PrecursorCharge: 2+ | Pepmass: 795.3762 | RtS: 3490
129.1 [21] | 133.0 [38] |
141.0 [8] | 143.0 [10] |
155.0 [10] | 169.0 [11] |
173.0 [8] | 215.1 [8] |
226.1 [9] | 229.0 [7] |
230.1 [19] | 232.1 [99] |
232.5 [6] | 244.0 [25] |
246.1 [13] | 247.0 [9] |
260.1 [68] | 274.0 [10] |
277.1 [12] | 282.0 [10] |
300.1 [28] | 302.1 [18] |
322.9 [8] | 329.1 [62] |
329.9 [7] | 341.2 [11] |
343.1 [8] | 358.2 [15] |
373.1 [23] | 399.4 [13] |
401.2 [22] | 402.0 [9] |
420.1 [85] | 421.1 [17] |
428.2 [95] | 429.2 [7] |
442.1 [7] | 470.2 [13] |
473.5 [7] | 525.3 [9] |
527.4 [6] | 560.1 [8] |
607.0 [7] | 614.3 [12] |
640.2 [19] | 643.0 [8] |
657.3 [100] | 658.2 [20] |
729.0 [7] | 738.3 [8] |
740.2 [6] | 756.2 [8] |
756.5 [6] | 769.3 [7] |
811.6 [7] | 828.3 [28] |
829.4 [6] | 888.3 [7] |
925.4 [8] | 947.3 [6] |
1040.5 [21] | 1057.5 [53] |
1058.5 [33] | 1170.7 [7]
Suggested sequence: C[+57.0215]VC[+57.0215]LPGFVPSDKPN, probability 99%
Modified residues: carbamidomethylation on C1 and carbamidomethylation on C3 | Error: +0.0 ppm | Share of listed intensity explained: 49% | Termini: one end was not made by the enzyme
Peak labels:
y2 230.1
y3 358.2
y5 560.1
y6 657.3
y10 1057.5
y11 1170.7
b2 260.1
b3 420.1
y3-NH3 341.2
y6-NH3 640.2
y7-H2O 738.3
y10-NH3 1040.5
a2 232.1
y1 or a1 133.0
b3 M+1 421.1
y6 M+1 658.2
y10 M+1 1058.5

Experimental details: Digestion enzyme: trypsin. Fragmentation type: HCD. MS2 resolution: low (0.5 m/z tolerance).